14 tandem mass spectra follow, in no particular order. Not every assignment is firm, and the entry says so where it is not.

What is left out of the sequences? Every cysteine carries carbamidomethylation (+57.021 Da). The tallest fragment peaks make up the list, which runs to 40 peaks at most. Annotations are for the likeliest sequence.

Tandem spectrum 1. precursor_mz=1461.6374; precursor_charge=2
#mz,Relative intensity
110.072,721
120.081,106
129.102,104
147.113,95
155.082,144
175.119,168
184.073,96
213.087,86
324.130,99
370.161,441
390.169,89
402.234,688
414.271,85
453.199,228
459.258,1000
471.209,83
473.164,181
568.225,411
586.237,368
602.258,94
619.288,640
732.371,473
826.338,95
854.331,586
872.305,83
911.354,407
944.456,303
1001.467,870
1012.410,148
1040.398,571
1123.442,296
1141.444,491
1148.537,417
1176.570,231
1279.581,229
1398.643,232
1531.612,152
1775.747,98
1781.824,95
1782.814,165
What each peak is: 147.113 y1, 402.234 y4, 459.258 y5, 619.288 y6, 732.371 y7, 944.456 y9, 1001.467 y10, 1148.537 y11, 1279.581 y12, 1781.824 y16, 854.331 b7, 911.354 b8, 1040.398 b9, 1141.444 b10, 129.102 y1-H2O, 602.258 y6-NH3, 1123.442 b10-H2O, 826.338 a7, 1012.410 a9, 155.082 internal-GP, 213.087 internal-Q[Ammonia-loss]T, 324.130 internal-HGE, 390.169 internal-PYE, 110.072 immonium H, 120.081 immonium F, 1782.814 y16 M+1
Peptide matches:
1. LEQ[Ammonia-loss]TDM[Oxidation]HGETPYEIMFGPDICGPGTK | likely
Measured neutral mass: 2921.260 Da

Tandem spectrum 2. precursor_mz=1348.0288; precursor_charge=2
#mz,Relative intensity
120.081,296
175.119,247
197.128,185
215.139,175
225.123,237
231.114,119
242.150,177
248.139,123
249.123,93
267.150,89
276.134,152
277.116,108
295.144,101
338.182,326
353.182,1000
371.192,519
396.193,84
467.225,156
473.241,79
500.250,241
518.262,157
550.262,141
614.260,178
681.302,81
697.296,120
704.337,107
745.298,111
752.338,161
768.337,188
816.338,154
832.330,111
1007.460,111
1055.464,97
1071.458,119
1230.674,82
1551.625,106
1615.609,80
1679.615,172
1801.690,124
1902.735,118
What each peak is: 175.119 y1, 338.182 y2, 467.225 y3, 832.330 y6, 371.192 b3, 518.262 b4, 1679.615 y14-CH4SO, 225.123 b2-H2O, 353.182 b3-H2O, 500.250 b4-H2O, 1615.609 b14-H2O, 215.139 a2, 231.114 internal-MV, 242.150 internal-LQ, 248.139 internal-QF-CO, 249.123 internal-FT, 267.150 internal-FF-CO, 276.134 internal-QF, 295.144 internal-FF, 396.193 internal-FFT, 120.081 immonium F
Peptide matches:
1. ELQFFTGESM[Oxidation]DCDGMVAM[Dioxidation]MEYR | long shot
2. ELQFFTGESM[Oxidation]DCDGMVAMM[Dioxidation]EYR | long shot
3. ELQFFTGESMDCDGM[Oxidation]VAM[Dioxidation]MEYR | long shot
Measured neutral mass: 2694.043 Da

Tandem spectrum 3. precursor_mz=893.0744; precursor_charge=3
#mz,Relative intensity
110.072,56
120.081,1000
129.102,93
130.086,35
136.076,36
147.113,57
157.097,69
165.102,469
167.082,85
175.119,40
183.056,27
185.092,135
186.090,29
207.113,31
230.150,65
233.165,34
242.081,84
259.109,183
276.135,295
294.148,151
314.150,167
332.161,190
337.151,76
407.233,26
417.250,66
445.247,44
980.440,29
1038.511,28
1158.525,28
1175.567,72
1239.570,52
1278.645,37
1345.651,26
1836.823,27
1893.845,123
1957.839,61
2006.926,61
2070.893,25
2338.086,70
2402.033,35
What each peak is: 147.113 y1, 294.148 y2, 407.233 y3, 1239.570 y10, 1957.839 y17, 276.135 b2, 129.102 y1-H2O, 130.086 y1-NH3, 230.150 y2-CH4SO, 1038.511 y9-CH4SO, 1175.567 y10-CH4SO, 1836.823 y16-CH4SO, 1893.845 y17-CH4SO, 2006.926 y18-CH4SO, 2338.086 y21-CH4SO, 259.109 b2-NH3, 157.097 internal-PS-CO, 167.082 internal-PS-H2O, 185.092 internal-PS, 314.150 internal-PSF-H2O, 332.161 internal-PSF, 445.247 internal-PSFL, 110.072 immonium H, 120.081 immonium F, 136.076 immonium Y
Peptide matches:
1. FQPSFLGMEACGIHETTYNSIM[Oxidation]K | very likely
Measured neutral mass: 2676.201 Da
Peptide ends: one end was not made by the enzyme

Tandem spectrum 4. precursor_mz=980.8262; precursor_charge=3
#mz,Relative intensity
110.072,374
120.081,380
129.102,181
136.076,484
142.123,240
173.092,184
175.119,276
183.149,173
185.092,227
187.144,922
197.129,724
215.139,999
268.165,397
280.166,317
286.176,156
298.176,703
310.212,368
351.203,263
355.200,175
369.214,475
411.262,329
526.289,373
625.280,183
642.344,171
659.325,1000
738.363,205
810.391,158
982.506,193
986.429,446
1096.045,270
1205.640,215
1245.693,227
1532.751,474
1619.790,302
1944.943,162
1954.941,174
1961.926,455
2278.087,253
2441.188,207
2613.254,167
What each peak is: 659.325 y6, 986.429 y9, 1096.045 y20(2+), 2278.087 y21, 2441.188 y22, 2613.254 y24, 215.139 b2, 197.129 b2-H2O, 310.212 b3-H2O, 411.262 b4-H2O, 187.144 a2, 173.092 internal-TA, 185.092 internal-SP, 268.165 internal-PLG, 280.166 internal-SPL-H2O, 286.176 internal-ITA, 298.176 internal-SPL, 355.200 internal-SPLG, 526.289 internal-PSLLD, 625.280 internal-PDDPSL, 136.076 immonium Y
Peptide matches:
1. ITITAYSPLGSPDRPWAKPDDPSLLDD | very likely
Measured neutral mass: 2939.457 Da
Peptide ends: one end was not made by the enzyme

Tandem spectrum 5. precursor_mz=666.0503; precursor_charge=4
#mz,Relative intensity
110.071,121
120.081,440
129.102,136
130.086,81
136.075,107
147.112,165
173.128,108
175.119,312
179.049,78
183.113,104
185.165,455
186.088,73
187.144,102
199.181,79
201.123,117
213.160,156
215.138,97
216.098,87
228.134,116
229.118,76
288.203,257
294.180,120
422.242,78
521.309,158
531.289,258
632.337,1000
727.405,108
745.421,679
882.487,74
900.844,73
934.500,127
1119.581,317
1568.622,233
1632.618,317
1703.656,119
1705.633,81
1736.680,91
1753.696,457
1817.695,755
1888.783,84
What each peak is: 175.119 y1, 288.203 y2, 531.289 y4, 632.337 y5, 745.421 y6, 228.134 b2, 1632.618 b15, 1703.656 b16, 1817.695 b17, 727.405 y6-H2O, 1568.622 b15-CH4SO, 1753.696 b17-CH4SO, 185.165 internal-VL-CO, 186.088 internal-AN, 187.144 internal-IT-CO, 213.160 internal-VL, 215.138 internal-IT, 216.098 internal-TN
Peptide matches:
1. LNDDM[Oxidation]VCSVAGITSDANVLTNELR and a calcium ion in place of two protons (+37.947 Da), position not fixed by the fragments | toss-up
Measured neutral mass: 2660.172 Da

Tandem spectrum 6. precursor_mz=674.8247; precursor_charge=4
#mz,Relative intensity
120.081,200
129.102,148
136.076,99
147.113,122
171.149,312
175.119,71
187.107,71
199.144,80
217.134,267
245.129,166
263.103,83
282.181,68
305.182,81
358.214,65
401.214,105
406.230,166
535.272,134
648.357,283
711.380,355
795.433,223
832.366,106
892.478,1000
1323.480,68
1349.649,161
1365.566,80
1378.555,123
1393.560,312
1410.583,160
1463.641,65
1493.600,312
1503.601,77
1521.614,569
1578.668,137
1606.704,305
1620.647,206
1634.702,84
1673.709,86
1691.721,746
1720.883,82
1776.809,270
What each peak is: 147.113 y1, 305.182 y3, 406.230 y4, 535.272 y5, 648.357 y6, 892.478 y8, 199.144 b2, 1393.560 b12, 1521.614 b13, 1634.702 b14, 1691.721 b15, 129.102 y1-H2O, 1503.601 b13-H2O, 1673.709 b15-H2O, 171.149 a2, 1365.566 a12, 1606.704 a14, 217.134 internal-PF-CO, 245.129 internal-PF, 358.214 internal-IPF, 120.081 immonium F, 136.076 immonium Y
Peptide matches:
1. VVDYTTANQYAEQLGIPFLETSAK with a calcium ion in place of two protons (+37.947 Da); the site is not settled | very likely
Measured neutral mass: 2695.270 Da

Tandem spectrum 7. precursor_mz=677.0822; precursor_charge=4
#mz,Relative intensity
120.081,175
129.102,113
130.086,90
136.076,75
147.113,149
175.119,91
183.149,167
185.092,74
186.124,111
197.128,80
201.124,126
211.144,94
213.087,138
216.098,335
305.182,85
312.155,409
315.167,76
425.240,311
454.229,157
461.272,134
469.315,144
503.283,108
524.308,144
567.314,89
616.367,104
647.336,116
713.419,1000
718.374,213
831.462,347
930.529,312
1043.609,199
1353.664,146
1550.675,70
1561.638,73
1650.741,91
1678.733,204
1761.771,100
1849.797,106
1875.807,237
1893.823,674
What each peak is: 147.113 y1, 503.283 y4, 616.367 y5, 713.419 y6, 216.098 b2, 315.167 b3, 1550.675 b15, 1678.733 b17, 1893.823 b19, 129.102 y1-H2O, 130.086 y1-NH3, 1761.771 b18-H2O, 1875.807 b19-H2O, 1650.741 a17, 183.149 internal-PI-CO, 197.128 internal-VP, 211.144 internal-PI, 454.229 internal-PIEN, 567.314 internal-PIENI
Peptide matches:
1. TNVQDGEAGGITQQIGATNVPIENIK with a calcium ion in place of two protons (+37.947 Da) (unlocalised) | toss-up
Measured neutral mass: 2704.300 Da

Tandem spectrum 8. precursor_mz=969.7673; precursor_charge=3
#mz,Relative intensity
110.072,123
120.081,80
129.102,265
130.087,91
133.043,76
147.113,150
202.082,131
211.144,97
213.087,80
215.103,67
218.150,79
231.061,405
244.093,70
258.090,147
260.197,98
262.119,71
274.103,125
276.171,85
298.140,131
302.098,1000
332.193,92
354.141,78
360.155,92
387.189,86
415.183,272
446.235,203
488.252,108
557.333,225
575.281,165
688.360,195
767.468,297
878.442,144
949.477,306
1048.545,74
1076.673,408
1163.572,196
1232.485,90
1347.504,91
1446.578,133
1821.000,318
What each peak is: 147.113 y1, 218.150 y2, 332.193 y3, 446.235 y4, 575.281 y5, 688.360 y6, 231.061 b2, 302.098 b3, 415.183 b4, 129.102 y1-H2O, 130.087 y1-NH3, 274.103 a3, 387.189 a4, 215.103 internal-VD, 244.093 internal-EN, 110.072 immonium H, 120.081 immonium F, 133.043 immonium C(cam)
Peptide matches:
1. DDAIVCN[Deamidated]IGHFDCEVDVAWLENNAK with an M+2 precursor | likely
2. DDAIVCNIGHFDCEVDVAWLENNAK with an M+3 precursor | long shot
From protein: Adenosylhomocysteinase (LOC118273496, A0A2H1VCY7)
Measured neutral mass: 2906.280 Da (M+2 peak)

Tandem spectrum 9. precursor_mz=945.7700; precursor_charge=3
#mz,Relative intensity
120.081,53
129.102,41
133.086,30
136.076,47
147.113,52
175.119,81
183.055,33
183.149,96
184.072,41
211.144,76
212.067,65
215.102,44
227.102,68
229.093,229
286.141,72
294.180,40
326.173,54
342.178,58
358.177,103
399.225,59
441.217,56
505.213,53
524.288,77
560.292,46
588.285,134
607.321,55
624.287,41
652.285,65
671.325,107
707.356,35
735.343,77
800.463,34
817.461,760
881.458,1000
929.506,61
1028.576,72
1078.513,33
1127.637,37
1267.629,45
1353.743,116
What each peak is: 147.113 y1, 229.093 b2, 342.178 b3, 129.102 y1-H2O, 212.067 b2-NH3, 120.081 immonium F, 136.076 immonium Y
Peptide matches:
1. NNIPIFSPALTDGSLGDMM[Oxidation]YFHSYK with an M+1 precursor | long shot
2. NNIPIFSPALTDGSLGDM[Oxidation]MYFHSYK with an M+1 precursor | long shot
Measured neutral mass: 2834.288 Da (M+1 peak)

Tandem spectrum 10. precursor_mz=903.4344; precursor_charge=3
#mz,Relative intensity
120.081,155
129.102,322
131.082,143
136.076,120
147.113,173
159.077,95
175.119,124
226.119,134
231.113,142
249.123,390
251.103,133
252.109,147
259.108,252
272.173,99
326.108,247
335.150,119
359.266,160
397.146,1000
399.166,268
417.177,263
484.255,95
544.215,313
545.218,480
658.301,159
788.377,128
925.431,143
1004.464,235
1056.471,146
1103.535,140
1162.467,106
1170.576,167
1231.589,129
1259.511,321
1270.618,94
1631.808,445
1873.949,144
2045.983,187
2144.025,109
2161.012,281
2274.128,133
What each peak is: 147.113 y1, 131.082 y2(2+), 1004.464 y8, 1103.535 y9, 1231.589 y10, 1631.808 y13, 1873.949 y15, 2045.983 y17, 2161.012 y18, 2274.128 y19, 129.102 y1-H2O, 259.108 b2-H2O, 417.177 b4-H2O, 249.123 a2, 120.081 immonium F
Peptide matches:
1. EFGTIDGDNKPIW[Trp->Kynurenin]QVAEEREENK | toss-up
Measured neutral mass: 2707.281 Da

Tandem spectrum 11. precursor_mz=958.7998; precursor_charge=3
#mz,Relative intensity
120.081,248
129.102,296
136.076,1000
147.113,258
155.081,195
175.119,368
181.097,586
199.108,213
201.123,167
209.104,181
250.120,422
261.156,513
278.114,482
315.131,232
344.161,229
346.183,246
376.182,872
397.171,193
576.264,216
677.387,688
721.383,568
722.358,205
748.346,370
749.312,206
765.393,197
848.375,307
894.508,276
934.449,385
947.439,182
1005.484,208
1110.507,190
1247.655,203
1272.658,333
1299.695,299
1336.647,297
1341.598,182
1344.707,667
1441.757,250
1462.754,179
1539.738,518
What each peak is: 147.113 y1, 261.156 y3, 376.182 y4, 576.264 y6, 748.346 y8, 934.449 y10, 1005.484 y11, 1299.695 b12, 1462.754 b13, 129.102 y1-H2O, 315.131 internal-NEA, 136.076 immonium Y
Peptide matches:
1. GTSDLQLERISVYYNEASVATAEN[Deamidated]GGK with an M+1 precursor | long shot
Measured neutral mass: 2873.378 Da (M+1 peak)

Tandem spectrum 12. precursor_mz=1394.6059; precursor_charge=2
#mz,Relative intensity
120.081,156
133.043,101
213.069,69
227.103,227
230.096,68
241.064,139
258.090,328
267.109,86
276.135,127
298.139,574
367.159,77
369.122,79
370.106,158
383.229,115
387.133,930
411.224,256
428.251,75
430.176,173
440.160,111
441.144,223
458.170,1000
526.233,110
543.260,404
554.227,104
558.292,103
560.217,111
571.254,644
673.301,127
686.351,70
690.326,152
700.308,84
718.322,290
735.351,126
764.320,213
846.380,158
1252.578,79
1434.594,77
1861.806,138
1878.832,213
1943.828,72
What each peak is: 764.320 y6, 258.090 b2, 387.133 b3, 458.170 b4, 571.254 b5, 718.322 b6, 846.380 b7, 1434.594 y13-CH4SO, 1878.832 y17-CH4SO, 369.122 b3-H2O, 440.160 b4-H2O, 700.308 b6-H2O, 133.043 a1, 230.096 a2, 430.176 a4, 543.260 a5, 690.326 a6, 227.103 internal-PE, 267.109 internal-HE, 276.135 internal-FQ, 298.139 internal-PEA, 411.224 internal-PEAL, 558.292 internal-PEALF, 686.351 internal-PEALFQ, 120.081 immonium F
Peptide matches:
1. CPEALFQPSFLGM[Oxidation]EACGIHETTYN | very likely
Measured neutral mass: 2787.197 Da
Peptide ends: one end was not made by the enzyme

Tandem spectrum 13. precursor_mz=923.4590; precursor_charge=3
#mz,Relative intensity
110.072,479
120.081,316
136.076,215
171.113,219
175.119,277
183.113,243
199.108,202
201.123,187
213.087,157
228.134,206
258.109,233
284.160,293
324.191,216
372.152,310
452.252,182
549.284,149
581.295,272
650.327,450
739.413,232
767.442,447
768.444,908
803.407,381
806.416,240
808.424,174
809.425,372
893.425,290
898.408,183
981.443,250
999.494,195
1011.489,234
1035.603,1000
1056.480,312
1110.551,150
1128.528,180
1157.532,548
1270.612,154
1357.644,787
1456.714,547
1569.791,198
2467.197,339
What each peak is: 175.119 y1, 549.284 y4, 650.327 y5, 806.416 y7, 1056.480 y9, 1157.532 y10, 1270.612 y11, 1357.644 y12, 1456.714 y13, 1569.791 y14, 2467.197 y22, 201.123 b2, 1110.551 b21(2+), 183.113 b2-H2O, 284.160 b3-H2O, 171.113 internal-TP-CO, 199.108 internal-TP, 228.134 internal-LN, 110.072 immonium H, 136.076 immonium Y
Peptide matches:
1. LSTPTYGDLNHLVSLTM[Dioxidation]SGVTTCLR | very likely
Measured neutral mass: 2767.355 Da

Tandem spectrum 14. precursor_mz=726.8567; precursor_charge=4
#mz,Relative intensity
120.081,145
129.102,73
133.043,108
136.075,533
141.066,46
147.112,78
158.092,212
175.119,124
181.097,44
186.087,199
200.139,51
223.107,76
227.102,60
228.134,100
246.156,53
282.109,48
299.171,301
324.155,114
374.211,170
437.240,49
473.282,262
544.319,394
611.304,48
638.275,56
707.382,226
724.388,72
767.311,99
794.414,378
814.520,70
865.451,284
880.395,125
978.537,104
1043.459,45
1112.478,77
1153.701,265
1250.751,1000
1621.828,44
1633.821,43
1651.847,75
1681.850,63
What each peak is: 175.119 y1, 246.156 y2, 374.211 y3, 473.282 y4, 544.319 y5, 707.382 y6, 794.414 y7, 865.451 y8, 978.537 y9, 186.087 b2, 299.171 b3, 638.275 b6, 767.311 b7, 880.395 b8, 1043.459 b9, 158.092 a2, 200.139 internal-VQ-CO, 227.102 internal-PE, 228.134 internal-VQ, 324.155 internal-PPE, 611.304 internal-PPETSV, 133.043 immonium C(cam), 136.075 immonium Y
Peptide matches:
1. NAILSDEIYCPPETSVLLASYAVQAR plus an aluminium ion in place of three protons (+23.958 Da), site not determined | very likely
Measured neutral mass: 2903.398 Da

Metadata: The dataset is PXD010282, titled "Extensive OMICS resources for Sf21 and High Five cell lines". Species in the dataset: Spodoptera frugiperda and Trichoplusia ni. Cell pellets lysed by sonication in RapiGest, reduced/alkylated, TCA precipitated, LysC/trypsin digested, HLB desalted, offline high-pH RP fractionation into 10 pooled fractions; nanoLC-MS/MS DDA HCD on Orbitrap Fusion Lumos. Digestion enzyme: trypsin. Where isotope peaks gave a fragment's charge, it was converted to its singly charged m/z.